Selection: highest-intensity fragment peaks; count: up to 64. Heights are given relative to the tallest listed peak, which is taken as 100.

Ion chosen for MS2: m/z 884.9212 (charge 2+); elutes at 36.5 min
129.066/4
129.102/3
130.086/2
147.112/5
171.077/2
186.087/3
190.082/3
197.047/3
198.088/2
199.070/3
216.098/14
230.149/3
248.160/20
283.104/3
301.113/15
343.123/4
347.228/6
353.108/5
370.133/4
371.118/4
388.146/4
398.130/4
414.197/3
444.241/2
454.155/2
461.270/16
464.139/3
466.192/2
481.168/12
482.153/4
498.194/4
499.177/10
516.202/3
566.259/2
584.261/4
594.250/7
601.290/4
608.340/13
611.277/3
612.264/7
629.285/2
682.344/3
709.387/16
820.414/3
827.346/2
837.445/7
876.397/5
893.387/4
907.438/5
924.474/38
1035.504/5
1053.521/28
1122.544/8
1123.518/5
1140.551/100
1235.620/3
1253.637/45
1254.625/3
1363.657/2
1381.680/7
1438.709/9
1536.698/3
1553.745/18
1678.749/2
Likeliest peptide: TNN(deam)GQLSESQTFNVTK, near certain
Modified residues: deamidation on N3
Monoisotopic mass: 1767.8275 Da
Mass error: +0.2 ppm
Share of listed intensity explained: 85%
Bonds covered: 14 of 15
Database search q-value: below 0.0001
Protein: Yeast cell wall synthesis Kre9/Knh1-like N-terminal domain-containing protein (SMACR_01108, A0A8S8ZQT2)
Position in protein: 100-115
Taxon: Sordaria macrospora
Measured neutral mass: 1767.828 Da
Assigned peaks: 1140.551 = y(10) | 1253.637 = y(11) | 924.474 = y(8) | 1053.521 = y(9) | 248.160 = y(2) | 1553.745 = y(14) | 709.387 = y(6) | 461.270 = y(4) | 301.113 = internal N(deam)GQ | 216.098 = b(2) | 608.340 = y(5) | 499.177 = b(5)-NH3 | 1438.709 = y(13) | 1122.544 = y(10)-H2O | 837.445 = y(7) | 1381.680 = y(12) | 612.264 = b(6)-NH3 | 347.228 = y(3) | 147.112 = y(1) | 876.397 = p-NH3^2 | 1035.504 = y(9)-H2O | 1123.518 = y(10)-NH3 | 498.194 = b(5)-H2O | 601.290 = a(6) | 388.146 = b(4) | 370.133 = b(4)-H2O | 371.118 = b(4)-NH3 | 1235.620 = y(11)-H2O | 820.414 = y(7)-NH3 | 129.102 = y(1)-H2O | 516.202 = b(5) | 611.277 = b(6)-H2O | 414.197 = internal N(deam)GQL | 186.087 = internal GQ | 682.344 = y(12)-H2O^2 | 230.149 = y(2)-H2O | 199.070 = b(2)-NH3 | 130.086 = y(1)-NH3 | 198.088 = b(2)-H2O | 629.285 = b(6) | 827.346 = b(8)-H2O | 444.241 = y(4)-NH3

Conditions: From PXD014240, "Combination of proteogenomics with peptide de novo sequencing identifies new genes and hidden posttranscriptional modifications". The sample derives from Sordaria macrospora. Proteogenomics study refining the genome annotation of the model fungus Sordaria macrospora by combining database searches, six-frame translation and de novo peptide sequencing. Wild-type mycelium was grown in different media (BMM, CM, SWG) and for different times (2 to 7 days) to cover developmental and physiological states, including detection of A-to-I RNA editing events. Proteins were cut into peptides with trypsin.